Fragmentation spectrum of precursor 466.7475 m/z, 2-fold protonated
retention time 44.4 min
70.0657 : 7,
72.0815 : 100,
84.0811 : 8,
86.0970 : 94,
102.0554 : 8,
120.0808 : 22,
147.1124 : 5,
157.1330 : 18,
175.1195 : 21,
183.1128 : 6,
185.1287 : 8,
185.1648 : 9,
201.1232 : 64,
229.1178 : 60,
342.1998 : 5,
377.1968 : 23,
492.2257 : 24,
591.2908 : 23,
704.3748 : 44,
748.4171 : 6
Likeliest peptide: VELVDAMR
P(correct): 0.70
Not ruled out: VEIVDAMR [0.30]
The sequence fits with Ile and with Leu.
Fragment ions for the leading candidate:
72.0815 → imm(V)
86.0970 → imm(L/I)
201.1232 → a_2
229.1178 → b_2
704.3748 → y_6
492.2257 → y_4
377.1968 → y_3
591.2908 → y_5
175.1195 → y_1
102.0554 → imm(E)
342.1998 → b_3

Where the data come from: This sample is of Microbacterium sp. origin. Sample conditions: strain: HG3. The digestion used trypsin. Note that the instrument was Q Exactive HF.